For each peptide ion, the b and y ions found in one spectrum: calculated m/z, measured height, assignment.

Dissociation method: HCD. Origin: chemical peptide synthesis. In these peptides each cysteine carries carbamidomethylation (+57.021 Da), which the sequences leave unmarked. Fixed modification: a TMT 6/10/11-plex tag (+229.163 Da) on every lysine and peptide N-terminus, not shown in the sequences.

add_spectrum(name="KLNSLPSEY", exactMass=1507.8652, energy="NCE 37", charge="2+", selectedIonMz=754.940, mz_values=[182.08, 311.12, 398.16, 451.30, 495.21, 507.84, 556.37, 587.43, 599.88, 664.40, 700.51, 814.56, 901.59, 1014.67], intensity_values=[9, 3, 6, 100, 19, 45, 5, 27, 10, 5, 11, 40, 47, 18], assignment=["y1+", "y2+", "y3+", "b4++", "y4+", "b5++", "b6++", "b1+", "b7++", "b8++", "b2+", "b3+", "b4+", "b5+"])

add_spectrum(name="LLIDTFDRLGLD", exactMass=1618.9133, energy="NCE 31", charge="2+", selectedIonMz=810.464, mz_values=[247.13, 343.25, 456.34, 569.42, 573.34, 602.35, 684.45, 687.40, 688.36, 743.95, 785.50, 835.43, 932.57, 936.48, 1047.59, 1051.51, 1164.59, 1277.67], intensity_values=[5, 57, 50, 32, 69, 32, 100, 11, 30, 56, 11, 6, 16, 95, 40, 29, 27, 33], assignment=["y2+", "b1+", "b2+", "b3+", "y5+", "b8++", "b4+", "b10++", "y6+", "b11++", "b5+", "y7+", "b6+", "y8+", "b7+", "y9+", "y10+", "y11+"])

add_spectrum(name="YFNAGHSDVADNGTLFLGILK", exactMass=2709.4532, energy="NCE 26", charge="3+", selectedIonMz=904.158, mz_values=[376.28, 460.23, 460.31, 489.36, 503.75, 561.26, 602.44, 610.80, 646.32, 659.47, 703.83, 725.38, 760.85, 772.55, 782.40, 789.36, 839.89, 896.43, 919.46, 919.62, 969.96, 1026.50, 1032.70, 1055.02, 1111.56, 1133.75, 1168.10, 1190.77, 1304.81, 1419.84, 1490.88], intensity_values=[40, 7, 3, 48, 3, 31, 17, 34, 25, 100, 28, 3, 20, 46, 5, 20, 46, 57, 5, 41, 63, 28, 16, 18, 11, 5, 4, 7, 5, 4, 3], assignment=["y1+", "b6++", "y6++", "y2+", "b7++", "b8++", "y3+", "b9++", "b10++", "y4+", "b11++", "b4+", "b12++", "y5+", "b5+", "b13++", "b14++", "b15++", "b6+", "y6+", "b16++", "b17++", "y7+", "b18++", "b19++", "y8+", "b20++", "y9+", "y10+", "y11+", "y12+"])